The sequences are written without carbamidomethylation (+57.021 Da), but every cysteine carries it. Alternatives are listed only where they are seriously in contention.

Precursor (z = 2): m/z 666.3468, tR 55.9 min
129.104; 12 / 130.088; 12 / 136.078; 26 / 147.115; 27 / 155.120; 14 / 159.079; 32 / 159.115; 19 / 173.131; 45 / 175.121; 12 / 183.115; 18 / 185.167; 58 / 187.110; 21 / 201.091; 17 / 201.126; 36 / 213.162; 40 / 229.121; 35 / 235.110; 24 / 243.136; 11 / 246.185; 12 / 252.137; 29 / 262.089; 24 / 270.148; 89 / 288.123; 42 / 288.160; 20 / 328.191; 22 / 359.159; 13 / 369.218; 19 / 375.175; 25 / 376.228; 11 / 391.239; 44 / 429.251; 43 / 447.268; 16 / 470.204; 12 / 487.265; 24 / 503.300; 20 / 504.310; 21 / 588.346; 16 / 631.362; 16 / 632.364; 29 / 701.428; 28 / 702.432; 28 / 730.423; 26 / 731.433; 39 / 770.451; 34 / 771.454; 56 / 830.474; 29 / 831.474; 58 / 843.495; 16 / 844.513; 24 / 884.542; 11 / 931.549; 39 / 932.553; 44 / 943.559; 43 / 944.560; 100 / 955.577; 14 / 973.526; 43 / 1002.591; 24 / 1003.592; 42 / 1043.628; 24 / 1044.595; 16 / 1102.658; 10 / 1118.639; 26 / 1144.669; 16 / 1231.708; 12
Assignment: TGEAPDWALPFK (90%)
Modifications: none
Molecular formula: C63H90N14O18
Matched intensity: 14%
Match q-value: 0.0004
Protein: Metallophosphoesterase (RAK27_00075, A0AAW9JTN0)
Residues: 112-123
Order taken from the database: T1-G2, P5-L9, P10-F11
Peak labels: 129.104 y1-H2O | 130.088 y1-NH3 | 147.115 y1 | 159.079 b2 | 288.123 b3 | 359.159 b4 | 391.239 y3 | 487.265 y8++ | 973.526 y8
Another precursor seems to contribute: VSTVLELNDLVK, 2+, precursor 665.39. Ions: 187.110 b2 | 246.185 y2 | 288.160 b3 | 588.346 y5 | 701.428 y6 | 830.474 y7 | 943.559 y8

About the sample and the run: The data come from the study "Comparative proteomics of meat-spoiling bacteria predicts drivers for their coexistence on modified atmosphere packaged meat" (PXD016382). Digested with trypsin. Peptides were fragmented with HCD and the spectra were recorded on Q Exactive HF-X.